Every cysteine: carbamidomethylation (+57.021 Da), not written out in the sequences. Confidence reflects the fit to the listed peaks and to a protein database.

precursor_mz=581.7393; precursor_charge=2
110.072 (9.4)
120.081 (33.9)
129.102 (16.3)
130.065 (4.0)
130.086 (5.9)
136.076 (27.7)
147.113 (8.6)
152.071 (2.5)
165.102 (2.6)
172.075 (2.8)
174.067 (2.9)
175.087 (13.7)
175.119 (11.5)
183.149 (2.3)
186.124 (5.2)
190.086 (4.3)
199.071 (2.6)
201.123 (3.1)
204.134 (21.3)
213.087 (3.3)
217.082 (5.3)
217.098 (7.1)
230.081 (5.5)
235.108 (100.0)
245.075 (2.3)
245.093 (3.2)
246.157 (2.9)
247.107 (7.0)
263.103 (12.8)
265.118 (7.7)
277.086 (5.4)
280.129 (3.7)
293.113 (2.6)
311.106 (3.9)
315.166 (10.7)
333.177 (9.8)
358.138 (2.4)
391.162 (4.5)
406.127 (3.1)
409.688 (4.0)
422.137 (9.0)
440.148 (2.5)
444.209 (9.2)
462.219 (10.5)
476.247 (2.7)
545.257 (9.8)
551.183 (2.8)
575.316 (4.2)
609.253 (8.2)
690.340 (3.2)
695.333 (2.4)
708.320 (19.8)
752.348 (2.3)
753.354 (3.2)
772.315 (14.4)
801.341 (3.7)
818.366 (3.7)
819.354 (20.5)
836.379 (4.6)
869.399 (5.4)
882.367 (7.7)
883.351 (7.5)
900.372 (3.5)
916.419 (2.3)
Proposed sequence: DFQYM[Oxidation]EEGK 99%
Modified residues: oxidation on M5; Precursor mass error: -0.7 ppm; Bond coverage: 7 of 8; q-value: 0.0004; Precursor neutral mass: 1161.464 Da
Assignments:
  235.11 a2
  120.08 immonium F
  136.08 immonium Y
  204.13 y2
  708.32 y6-CH4SO
  129.10 y1-H2O
  772.32 y6
  263.10 b2
  315.17 y3-H2O
  462.22 y4
  333.18 y3
  545.26 y5-CH4SO
  444.21 y4-H2O
  422.14 internal YM[Oxidation]E-H2O
  147.11 y1
  609.25 y5
  882.37 y7-H2O
  883.35 y7-NH3
  130.09 y1-NH3
  277.09 internal M[Oxidation]E
  186.12 y2-H2O
  836.38 y7-CH4SO
  391.16 b3
  311.11 internal YM[Oxidation]
  900.37 y7
  245.09 b2-H2O
  406.13 internal M[Oxidation]EE
  440.15 internal YM[Oxidation]E

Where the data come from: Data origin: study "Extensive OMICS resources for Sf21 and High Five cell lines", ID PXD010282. The study covers Spodoptera frugiperda and Trichoplusia ni. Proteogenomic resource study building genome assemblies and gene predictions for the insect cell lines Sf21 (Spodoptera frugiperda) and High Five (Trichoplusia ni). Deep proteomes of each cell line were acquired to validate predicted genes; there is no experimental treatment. The sample: strain: Sf21; material: cells; extract: tryptic peptides, high pH reversed-phase prefractionated; method: MaxQuant Andromeda peak list, HCD FTMS. The enzyme used for digestion was trypsin. The peak lists were processed by MaxQuant, which moves fragments of known charge to their 1+ m/z.